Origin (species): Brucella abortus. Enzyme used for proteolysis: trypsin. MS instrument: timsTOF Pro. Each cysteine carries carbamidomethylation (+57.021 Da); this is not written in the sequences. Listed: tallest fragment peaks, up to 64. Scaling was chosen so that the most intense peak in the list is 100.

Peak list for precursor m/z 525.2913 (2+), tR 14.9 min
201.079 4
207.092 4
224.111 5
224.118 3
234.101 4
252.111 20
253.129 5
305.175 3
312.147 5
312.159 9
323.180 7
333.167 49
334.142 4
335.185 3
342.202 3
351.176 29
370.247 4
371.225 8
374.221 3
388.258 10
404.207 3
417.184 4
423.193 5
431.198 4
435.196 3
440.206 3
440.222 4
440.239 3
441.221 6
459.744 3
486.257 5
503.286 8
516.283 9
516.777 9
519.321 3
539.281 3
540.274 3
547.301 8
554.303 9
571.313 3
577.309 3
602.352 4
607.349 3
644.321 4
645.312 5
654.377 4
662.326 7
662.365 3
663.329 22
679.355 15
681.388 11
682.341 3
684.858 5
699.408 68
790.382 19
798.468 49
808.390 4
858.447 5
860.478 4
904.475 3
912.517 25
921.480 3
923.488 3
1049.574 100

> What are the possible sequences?
HNVPVDQLK (high, 99%)

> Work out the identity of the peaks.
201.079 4 unassigned
207.092 4 unassigned
224.111 5 a2
224.118 3 unassigned
234.101 4 b2-H2O
252.111 20 b2
253.129 5 unassigned
305.175 3 unassigned
312.147 5 unassigned
312.159 9 int(PVD)
323.180 7 a3
333.167 49 b3-H2O
334.142 4 unassigned
335.185 3 unassigned
342.202 3 unassigned
351.176 29 b3
370.247 4 y3-H2O
371.225 8 y3-NH3
374.221 3 unassigned
388.258 10 y3
404.207 3 unassigned
417.184 4 unassigned
423.193 5 unassigned
431.198 4 b4-NH3
435.196 3 unassigned
440.206 3 unassigned
440.222 4 unassigned
440.239 3 unassigned
441.221 6 unassigned
459.744 3 unassigned
486.257 5 y4-NH3
503.286 8 y4
516.283 9 prec-H2O²⁺
516.777 9 prec-NH3²⁺
519.321 3 unassigned
539.281 3 unassigned
540.274 3 unassigned
547.301 8 b5
554.303 9 unassigned
571.313 3 unassigned
577.309 3 unassigned
602.352 4 y5
607.349 3 unassigned
644.321 4 b6-H2O
645.312 5 unassigned
654.377 4 unassigned
662.326 7 b6
662.365 3 unassigned
663.329 22 unassigned
679.355 15 unassigned
681.388 11 y6-H2O
682.341 3 unassigned
684.858 5 unassigned
699.408 68 y6
790.382 19 b7
798.468 49 y7
808.390 4 unassigned
858.447 5 unassigned
860.478 4 unassigned
904.475 3 unassigned
912.517 25 y8
921.480 3 unassigned
923.488 3 unassigned
1049.574 100 prec